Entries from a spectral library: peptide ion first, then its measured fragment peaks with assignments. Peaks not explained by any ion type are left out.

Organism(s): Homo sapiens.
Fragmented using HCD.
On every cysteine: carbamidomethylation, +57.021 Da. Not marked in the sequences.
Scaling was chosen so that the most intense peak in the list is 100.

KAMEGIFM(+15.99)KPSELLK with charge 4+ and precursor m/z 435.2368
120.081 <75> = F immonium
129.102 <78> = y1-H2O
130.086 <18> = y1-NH3
147.113 <31> = y1
175.090 <19> = internal AM-CO
203.084 <6> = internal AM
260.197 <13> = y2
261.090 <5> = internal ME
276.138 <13> = internal M(+15.99)K
295.111 <21> = internal FM(+15.99)
296.122 <6> = internal PSE-H2O
313.169 <6> = b3-H2O
314.136 <11> = internal PSE
318.112 <7> = internal MEG
330.166 <6> = internal SEL
331.179 <13> = b3
370.206 <8> = y9+++
373.281 <8> = y3
407.754 <9> = y7++
427.218 <23> = internal PSEL
442.215 <6> = b4-H2O
449.272 <9> = y8-CH4SO++
460.223 <8> = b4
481.274 <19> = y8++
489.248 <7> = a5
499.233 <37> = b5-H2O
517.244 <62> = b5
522.808 <36> = y9-CH4SO++
540.304 <12> = internal PSELL
554.807 <54> = y9++
589.354 <9> = y5
612.316 <7> = b6-H2O
630.328 <11> = b6
668.396 <13> = y6-H2O
686.408 <100> = y6
814.504 <49> = y7
Confidence: 99%